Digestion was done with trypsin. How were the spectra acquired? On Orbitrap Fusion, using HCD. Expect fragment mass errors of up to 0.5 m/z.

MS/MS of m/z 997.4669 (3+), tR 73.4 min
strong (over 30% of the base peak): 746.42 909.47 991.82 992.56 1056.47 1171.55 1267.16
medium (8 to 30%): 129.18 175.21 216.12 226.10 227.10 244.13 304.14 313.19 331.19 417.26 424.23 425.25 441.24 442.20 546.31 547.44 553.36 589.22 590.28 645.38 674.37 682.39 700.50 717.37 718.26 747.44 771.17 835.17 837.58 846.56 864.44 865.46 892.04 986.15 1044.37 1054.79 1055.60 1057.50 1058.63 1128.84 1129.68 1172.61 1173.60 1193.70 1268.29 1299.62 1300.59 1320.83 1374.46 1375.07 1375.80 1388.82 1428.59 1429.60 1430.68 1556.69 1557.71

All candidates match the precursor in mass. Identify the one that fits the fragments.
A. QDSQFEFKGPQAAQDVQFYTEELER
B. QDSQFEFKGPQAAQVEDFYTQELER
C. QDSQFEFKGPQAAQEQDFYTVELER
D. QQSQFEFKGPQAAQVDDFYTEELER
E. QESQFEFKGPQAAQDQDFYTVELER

C fits best.

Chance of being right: 99%
Marked peaks: y1 175.21, y2 304.14, y3 417.26, y4 546.31, y5 645.38, y6 746.42, y7 909.47, y8 1056.47, y9 1171.55, y10 1299.62, y11 1428.59, y12 1556.69, y19 2+ 1128.84, y23 2+ 1374.46, b2 244.13, b3 331.19, b12 2+ 682.39, b15 2+ 846.56, b2-H2O 226.10, b2-NH3 227.10, b3-H2O 313.19, b4-H2O 441.24, b4-NH3 442.20, b5-NH3 589.22, b7-H2O 864.44, b15-H2O 2+ 837.58, a2 216.12, b6-NH3 or b13 2+ 718.26, precursor-H2O 3+ 991.82, y4 13C 547.44, y6 13C 747.44, y8 13C 1057.50, y9 13C 1172.61, y10 13C 1300.59, y11 13C 1429.60, y12 13C 1557.71